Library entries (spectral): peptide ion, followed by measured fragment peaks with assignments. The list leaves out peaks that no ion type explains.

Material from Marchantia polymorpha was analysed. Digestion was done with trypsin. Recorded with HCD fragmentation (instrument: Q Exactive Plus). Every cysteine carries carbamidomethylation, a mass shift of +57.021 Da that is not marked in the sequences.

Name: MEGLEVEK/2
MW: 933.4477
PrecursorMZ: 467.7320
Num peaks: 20
102.055 18 E immonium
104.053 100 M immonium
129.102 25 y1-H2O
130.086 17 y1-NH3
143.118 7 internal GL-CO
147.113 31 y1
171.113 11 internal GL
201.123 8 internal EV-CO
229.118 8 internal EV
233.095 63 a2
258.145 18 y2-H2O
261.090 27 b2
276.155 18 y2
300.155 16 internal EGL
375.224 16 y3
429.197 9 internal EGLE
504.269 10 y4
674.372 80 y6
785.405 12 y7-H2O
803.415 50 y7
How sure: 99%

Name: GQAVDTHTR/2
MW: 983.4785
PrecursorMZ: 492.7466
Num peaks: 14
101.071 11 Q immonium
158.092 11 a2
169.061 42 b2-NH3
175.119 43 y1
186.087 100 b2
257.124 49 b3
276.168 14 y2
400.204 15 y7++
413.226 14 y3
455.724 12 y8-NH3++
514.273 49 y4
629.299 73 y5
728.369 53 y6
799.405 100 y7
How sure: 99%

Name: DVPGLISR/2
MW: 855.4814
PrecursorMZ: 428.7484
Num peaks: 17
127.086 6 internal PG-CO
143.118 22 internal GL-CO
155.081 16 internal PG
158.092 2 y1-NH3
171.112 13 internal GL
175.118 12 y1
187.107 61 a2
199.180 14 internal LI-CO
215.101 7 b2
227.174 7 internal LI
262.150 6 y2
268.164 8 internal PGL
321.699 100 y6++
375.234 10 y3
488.318 13 y4
545.339 56 y5
642.391 58 y6
How sure: 99%